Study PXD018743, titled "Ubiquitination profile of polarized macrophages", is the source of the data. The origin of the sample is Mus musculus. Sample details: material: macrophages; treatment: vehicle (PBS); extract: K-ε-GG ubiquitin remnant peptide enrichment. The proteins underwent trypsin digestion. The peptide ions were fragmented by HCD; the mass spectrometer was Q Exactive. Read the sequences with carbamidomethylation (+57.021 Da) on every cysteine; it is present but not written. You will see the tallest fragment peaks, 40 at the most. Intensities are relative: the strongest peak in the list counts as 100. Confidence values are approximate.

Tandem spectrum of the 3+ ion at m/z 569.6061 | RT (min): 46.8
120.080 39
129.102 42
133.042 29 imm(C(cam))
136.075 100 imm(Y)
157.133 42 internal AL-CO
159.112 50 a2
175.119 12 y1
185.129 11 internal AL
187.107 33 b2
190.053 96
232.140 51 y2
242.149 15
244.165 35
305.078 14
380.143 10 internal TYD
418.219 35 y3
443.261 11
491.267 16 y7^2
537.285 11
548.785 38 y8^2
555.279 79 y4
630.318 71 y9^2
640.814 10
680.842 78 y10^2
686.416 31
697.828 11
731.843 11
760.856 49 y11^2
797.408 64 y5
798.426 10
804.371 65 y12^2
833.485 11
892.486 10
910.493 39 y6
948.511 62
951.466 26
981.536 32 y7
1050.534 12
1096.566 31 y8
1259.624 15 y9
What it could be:
1. VSCTYDALK(gg)HWGR: firm
Theoretical neutral mass: 1705.7995 Da
Mass error: -1.8 ppm
Bond coverage: 12 of 12
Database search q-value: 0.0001
Protein: Triggering receptor expressed on myeloid cells 2 (Trem2, Q99NH8)
Location: 34-46
Species: Mus musculus
Measured neutral mass: 1705.796 Da
Order not shown by the fragments: none